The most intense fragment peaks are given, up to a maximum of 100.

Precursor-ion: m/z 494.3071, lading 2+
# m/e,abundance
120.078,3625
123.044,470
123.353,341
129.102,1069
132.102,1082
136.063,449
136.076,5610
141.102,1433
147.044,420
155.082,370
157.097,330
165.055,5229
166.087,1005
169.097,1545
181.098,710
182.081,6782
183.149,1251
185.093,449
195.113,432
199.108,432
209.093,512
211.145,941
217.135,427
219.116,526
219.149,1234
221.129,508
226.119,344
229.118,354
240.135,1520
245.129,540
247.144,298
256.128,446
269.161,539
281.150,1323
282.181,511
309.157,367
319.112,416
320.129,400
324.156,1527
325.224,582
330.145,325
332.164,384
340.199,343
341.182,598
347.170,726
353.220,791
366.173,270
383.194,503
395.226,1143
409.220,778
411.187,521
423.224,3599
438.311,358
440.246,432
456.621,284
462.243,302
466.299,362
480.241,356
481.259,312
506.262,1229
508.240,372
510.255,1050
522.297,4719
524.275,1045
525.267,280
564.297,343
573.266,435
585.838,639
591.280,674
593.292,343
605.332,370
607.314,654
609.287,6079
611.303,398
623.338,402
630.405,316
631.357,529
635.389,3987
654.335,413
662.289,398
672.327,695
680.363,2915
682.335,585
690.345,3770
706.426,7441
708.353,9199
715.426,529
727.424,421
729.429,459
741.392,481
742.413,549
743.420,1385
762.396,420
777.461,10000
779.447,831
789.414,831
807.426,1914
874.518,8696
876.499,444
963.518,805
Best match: LPAALLSRF
Confidence: 0.99
Other possibilities: none found
Mods: none; Monoisotopic mass: 986.5913 Da; Cleavages seen: 7 of 8; Stretches of unproven order: S7-R8
Labelled peaks: y1 166.087, a2 183.149, b2 211.145, internal-PAA 240.135, b3 282.181, a4 325.224, b4 353.220, y3 409.220, a5 438.311, b5 466.299, y4 522.297, y5 635.389, y6 706.426, y7 777.461, y8 874.518
Probable second peptide in the scan: TPSPPEVVY (2+, m/z 494.76): y1 182.081, b2 199.108, y2 281.150, b4 383.194, b6 609.287, b7 708.353, b8 807.426

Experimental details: The sample analysed here came from Homo sapiens. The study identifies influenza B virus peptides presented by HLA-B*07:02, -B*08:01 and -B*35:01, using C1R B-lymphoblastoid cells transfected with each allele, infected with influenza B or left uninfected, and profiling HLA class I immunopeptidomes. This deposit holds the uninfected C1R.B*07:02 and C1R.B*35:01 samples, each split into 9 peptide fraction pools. Recorded for this sample: strain: C1R.B*35:01; material: B-lymphoblastoid cells; genotype: transfected with HLA-B*35:01; treatment: uninfected; extract: HLA class I peptides immunopurified with W6/32 antibody; fraction: pool 4. The peptides were analyzed without enzymatic digestion. The mass spectrometer was Q Exactive.